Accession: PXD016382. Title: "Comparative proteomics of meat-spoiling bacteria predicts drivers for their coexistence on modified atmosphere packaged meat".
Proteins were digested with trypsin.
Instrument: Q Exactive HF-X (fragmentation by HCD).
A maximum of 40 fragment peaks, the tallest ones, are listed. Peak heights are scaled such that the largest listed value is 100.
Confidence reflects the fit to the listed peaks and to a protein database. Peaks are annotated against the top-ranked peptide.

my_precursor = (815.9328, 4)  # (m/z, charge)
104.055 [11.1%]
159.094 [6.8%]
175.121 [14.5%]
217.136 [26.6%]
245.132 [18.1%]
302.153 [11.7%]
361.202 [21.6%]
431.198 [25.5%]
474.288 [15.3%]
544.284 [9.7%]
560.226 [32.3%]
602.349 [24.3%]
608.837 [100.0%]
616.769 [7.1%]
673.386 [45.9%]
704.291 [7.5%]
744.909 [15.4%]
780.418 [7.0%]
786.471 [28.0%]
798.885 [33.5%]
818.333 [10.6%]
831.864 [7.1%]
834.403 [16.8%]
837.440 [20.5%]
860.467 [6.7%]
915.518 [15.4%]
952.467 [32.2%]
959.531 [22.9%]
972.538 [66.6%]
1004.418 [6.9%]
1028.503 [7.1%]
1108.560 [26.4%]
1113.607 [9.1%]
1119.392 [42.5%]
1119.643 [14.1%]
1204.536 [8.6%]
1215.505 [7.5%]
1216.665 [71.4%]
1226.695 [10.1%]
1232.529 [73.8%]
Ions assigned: 175.121 is y1 +R, 1028.503 is y10, 798.885 is y15++, 834.403 is y16++ +A, 104.055 is M immonium
Putative IDs:
1) TAGAVILEPIMAVDIVAPEDNLGDVMGHVSAR | tentative, 60%
Observed mass: 3259.702 Da